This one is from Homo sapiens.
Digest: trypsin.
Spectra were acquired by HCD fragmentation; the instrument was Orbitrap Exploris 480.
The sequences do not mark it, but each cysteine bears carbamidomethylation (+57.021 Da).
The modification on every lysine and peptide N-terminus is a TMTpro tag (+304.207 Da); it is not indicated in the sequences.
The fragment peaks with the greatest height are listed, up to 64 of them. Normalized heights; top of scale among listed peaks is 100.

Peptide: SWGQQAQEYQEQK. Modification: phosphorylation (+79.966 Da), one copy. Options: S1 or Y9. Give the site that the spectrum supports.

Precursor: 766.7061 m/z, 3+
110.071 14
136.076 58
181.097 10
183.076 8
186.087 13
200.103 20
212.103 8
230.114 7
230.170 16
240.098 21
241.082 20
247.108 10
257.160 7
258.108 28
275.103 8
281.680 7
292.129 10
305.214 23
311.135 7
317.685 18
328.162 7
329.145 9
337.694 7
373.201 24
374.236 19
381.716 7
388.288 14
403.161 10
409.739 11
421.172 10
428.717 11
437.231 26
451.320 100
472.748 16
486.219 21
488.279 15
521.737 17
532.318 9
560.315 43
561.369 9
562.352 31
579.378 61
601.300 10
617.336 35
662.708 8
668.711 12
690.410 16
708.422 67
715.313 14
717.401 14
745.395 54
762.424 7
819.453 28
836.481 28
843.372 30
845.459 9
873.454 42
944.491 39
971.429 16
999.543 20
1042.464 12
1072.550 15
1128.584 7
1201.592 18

ion(s): b_4 at 843.372, b_5 at 971.429 and y_5 at 999.543 | fits: S1 | does not fit: Y9. The modified site is S1, giving S[+79.9663]WGQQAQEYQEQK.

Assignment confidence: almost certain
Fragment assignments: 451.32 y_1; 579.38 y_2; 708.42 y_3; 836.48 y_4; 999.54 y_5; 1128.58 y_6; 715.31 b_3; 843.37 b_4; 971.43 b_5; 1042.46 b_6; 561.37 y_2-H2O; 562.35 y_2-NH3; 281.68 y_2-NH3++; 690.41 y_3-H2O; 819.45 y_4-NH3; 409.74 y_4-H2O++; 560.32 b_2-H3PO4; 617.34 b_3-H3PO4; 745.40 b_4-H3PO4; 873.45 b_5-H3PO4; 944.49 b_6-H3PO4; 1072.55 b_7-H3PO4; 1201.59 b_8-H3PO4; 186.09 int. GQ; 200.10 int. QA; 230.11 int. QE-CO; 240.10 int. QE-H2O; 258.11 int. QE; 292.13 int. YQ; 311.14 int. AQE-H2O; 328.16 int. QQA; 329.15 int. AQE; 403.16 int. QEY-H2O; 421.17 int. QEY; 136.08 imm. Y; 305.21 cleaved tag